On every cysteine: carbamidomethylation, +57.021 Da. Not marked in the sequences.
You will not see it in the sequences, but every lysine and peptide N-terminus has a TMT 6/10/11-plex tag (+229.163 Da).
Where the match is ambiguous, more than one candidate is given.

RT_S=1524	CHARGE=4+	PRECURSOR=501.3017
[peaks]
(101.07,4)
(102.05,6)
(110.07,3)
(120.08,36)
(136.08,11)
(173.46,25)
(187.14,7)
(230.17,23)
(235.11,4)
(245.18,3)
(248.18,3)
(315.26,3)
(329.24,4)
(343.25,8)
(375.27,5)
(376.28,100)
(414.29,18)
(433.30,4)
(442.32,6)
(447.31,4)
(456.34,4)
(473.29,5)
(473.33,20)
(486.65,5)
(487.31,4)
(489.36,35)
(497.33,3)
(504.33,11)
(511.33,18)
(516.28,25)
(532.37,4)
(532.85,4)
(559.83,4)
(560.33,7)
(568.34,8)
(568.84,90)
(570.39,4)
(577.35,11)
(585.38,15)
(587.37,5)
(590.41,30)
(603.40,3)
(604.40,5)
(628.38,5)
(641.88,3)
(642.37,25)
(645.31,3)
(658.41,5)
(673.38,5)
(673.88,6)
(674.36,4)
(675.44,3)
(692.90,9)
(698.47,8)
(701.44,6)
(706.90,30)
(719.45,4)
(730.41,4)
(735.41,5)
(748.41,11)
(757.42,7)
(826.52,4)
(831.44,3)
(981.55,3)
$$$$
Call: IAYSKDFETLK - secure, 99%
Mods: only the fixed ones
Chemical formula: C85[13C]12H155N16[15N]3O25
Theoretical neutral mass: 2001.1755 Da
Share of listed intensity explained: 66%
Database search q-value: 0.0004
Residues whose order the peaks leave open: S4-K5
Fragment ions:
y1 376.28
b6^2+ 568.84
imm(F) 120.08
y2 489.36
b8^2+ 706.90
y3 590.41
b7^2+ 642.37
cleaved tag 230.17
b5^2+ 511.33
b2 414.29
b9-H2O^2+ 748.41
imm(Y) 136.08
b3 577.35
b1 343.25
b6-NH3^2+ 560.33
b9^2+ 757.42
imm(E) 102.05
y4-H2O 701.44
internal-KD 473.29
y4 719.45
b6-H2O^2+ 559.83
internal-AY 235.11
a1 315.26
y2^2+ 245.18
y6 981.55

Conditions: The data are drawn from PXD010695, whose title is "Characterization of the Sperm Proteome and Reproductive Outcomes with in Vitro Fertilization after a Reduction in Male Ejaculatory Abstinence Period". The sample was sourced from Homo sapiens. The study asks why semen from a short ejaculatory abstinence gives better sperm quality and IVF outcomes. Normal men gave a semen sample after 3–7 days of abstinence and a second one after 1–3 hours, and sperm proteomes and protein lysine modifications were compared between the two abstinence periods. Conditions of this sample: material: sperm from semen; clinical group: normal. The protein sample was treated with trypsin for digestion. Acquisition details: instrument Orbitrap Fusion, fragmentation HCD.